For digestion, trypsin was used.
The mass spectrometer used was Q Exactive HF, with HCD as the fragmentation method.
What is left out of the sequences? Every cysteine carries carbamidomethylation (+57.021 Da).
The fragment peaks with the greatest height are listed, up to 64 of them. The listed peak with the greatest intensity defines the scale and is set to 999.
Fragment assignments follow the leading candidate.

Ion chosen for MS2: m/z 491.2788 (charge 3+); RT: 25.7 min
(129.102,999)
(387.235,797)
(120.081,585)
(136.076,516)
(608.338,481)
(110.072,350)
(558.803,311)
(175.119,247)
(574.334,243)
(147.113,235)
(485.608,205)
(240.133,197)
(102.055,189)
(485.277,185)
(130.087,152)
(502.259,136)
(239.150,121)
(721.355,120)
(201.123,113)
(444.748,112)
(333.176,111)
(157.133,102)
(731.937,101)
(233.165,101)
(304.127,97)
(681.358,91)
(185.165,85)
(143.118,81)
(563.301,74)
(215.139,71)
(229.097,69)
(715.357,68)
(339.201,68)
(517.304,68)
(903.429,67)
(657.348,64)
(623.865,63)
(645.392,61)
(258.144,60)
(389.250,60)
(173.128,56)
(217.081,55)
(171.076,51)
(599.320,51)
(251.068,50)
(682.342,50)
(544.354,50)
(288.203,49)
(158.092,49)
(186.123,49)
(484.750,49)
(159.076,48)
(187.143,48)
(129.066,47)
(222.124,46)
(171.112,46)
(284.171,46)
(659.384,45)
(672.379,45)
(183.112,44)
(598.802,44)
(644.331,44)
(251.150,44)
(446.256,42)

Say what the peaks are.
387.24	y6^2+
120.08	b2-H2O^2+
608.34	y10^2+
558.80	y9^2+
175.12	y1
485.61	p-NH3^3+
240.13	b2-NH3
485.28	p-H2O^3+
502.26	y8^2+
239.15	b2-H2O
444.75	y7^2+
681.36	b6-H2O
215.14	int. TI
339.20	b3-NH3
389.25	y3
217.08	int. N(+0.98)T
682.34	b6-NH3
288.20	y2
158.09	y1-NH3
186.12	y3-H2O^2+
187.14	int. TI-CO
672.38	y11^2+

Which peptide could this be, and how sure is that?
QKVIDDLRN(+0.98)TIR
Certainty: fairly high